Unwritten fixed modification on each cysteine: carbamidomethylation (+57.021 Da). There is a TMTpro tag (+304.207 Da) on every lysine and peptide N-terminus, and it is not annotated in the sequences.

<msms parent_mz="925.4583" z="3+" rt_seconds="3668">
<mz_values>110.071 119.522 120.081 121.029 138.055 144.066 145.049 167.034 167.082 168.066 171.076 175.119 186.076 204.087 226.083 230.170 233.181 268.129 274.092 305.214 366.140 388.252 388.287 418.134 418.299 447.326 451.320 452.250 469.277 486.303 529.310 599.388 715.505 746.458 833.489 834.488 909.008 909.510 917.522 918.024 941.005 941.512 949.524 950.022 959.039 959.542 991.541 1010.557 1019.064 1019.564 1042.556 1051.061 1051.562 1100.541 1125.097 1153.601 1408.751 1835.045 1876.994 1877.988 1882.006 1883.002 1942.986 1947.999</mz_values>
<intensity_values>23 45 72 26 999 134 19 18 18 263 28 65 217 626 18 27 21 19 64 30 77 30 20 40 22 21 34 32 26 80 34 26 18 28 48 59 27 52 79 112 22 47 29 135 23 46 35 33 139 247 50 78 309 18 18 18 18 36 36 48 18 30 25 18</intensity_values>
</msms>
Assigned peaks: 175.119 is y1 +R | 486.303 is y4 +PTL | 599.388 is y5 +L | 746.458 is y6 +F | 833.489 is y7 +S | 452.250 is b1 +M(ox) | 469.277 is y4-17 | 138.055 is ox HexNAc fragment | 144.066 is ox HexNAc fragment | 168.066 is ox HexNAc-2H2O | 186.076 is ox HexNAc-H2O | 204.087 is ox HexNAc | 366.140 is ox HexHexNAc | 949.524 is Y0^2 | 1051.061 is Y1^2 | 120.081 is Imm-F | 305.214 is tag ion
Peptide matches:
  M(ox)IENGSLSFLPTLR, glycosylated (about 876 Da of glycan, composition uncertain): 0.90
Precursor neutral mass: 2773.353 Da

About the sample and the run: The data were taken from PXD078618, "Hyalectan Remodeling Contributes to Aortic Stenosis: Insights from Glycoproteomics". Organism: Homo sapiens. Sample conditions: material: aortic valve leaflet; extract: guanidine HCl extract, glycopeptide enriched (HILIC-Z); multiplexed groups: control valve, noncalcified and calcified regions of diseased valve, pooled reference. Digestion protease: trypsin. The measurements used Orbitrap Ascend as the mass spectrometer and HCD for fragmentation.